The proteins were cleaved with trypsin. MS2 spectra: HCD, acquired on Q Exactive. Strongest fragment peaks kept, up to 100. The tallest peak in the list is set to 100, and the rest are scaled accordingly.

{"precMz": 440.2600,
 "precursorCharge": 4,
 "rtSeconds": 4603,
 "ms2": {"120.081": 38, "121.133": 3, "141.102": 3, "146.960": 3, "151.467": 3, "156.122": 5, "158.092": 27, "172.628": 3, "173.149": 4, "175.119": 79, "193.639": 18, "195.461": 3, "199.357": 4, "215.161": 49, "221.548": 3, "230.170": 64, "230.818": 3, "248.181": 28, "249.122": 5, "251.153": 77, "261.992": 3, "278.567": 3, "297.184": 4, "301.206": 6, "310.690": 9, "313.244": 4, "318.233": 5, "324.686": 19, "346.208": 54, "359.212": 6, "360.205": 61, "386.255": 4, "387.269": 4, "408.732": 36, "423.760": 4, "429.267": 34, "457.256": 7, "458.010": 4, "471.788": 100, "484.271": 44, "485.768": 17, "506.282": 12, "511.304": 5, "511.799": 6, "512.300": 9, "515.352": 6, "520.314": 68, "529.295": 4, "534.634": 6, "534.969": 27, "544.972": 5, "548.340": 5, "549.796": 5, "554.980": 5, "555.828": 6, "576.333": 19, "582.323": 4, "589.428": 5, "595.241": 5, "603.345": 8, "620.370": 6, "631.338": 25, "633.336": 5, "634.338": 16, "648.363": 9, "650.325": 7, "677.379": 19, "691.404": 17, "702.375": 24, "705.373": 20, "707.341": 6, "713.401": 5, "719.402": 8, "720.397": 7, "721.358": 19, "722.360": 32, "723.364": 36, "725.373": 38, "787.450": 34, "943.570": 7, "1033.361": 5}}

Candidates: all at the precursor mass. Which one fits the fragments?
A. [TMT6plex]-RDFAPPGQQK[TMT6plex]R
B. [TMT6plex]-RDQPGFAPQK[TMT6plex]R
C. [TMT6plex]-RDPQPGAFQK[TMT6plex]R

Answer: A

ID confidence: almost certain
Peak labels:
imm. F 120.081
y1-NH3 158.092
y1 175.119
b1(2+) 193.639
whole tag 230.170
b2(2+) 251.153
b3(2+) 324.686
b4(2+) 360.205
b5(2+) 408.732
b6(2+) 457.256
y6(2+) 471.788
b2-NH3 484.271
b7(2+) 485.768
y7-NH3(2+) 511.799
y2-NH3 515.352
y7(2+) 520.314
b8(2+) 549.796
y8(2+) 555.828
a3 620.370
b3-NH3 631.338
b3 648.363
a4 691.404
b4-NH3 702.375
b4 719.402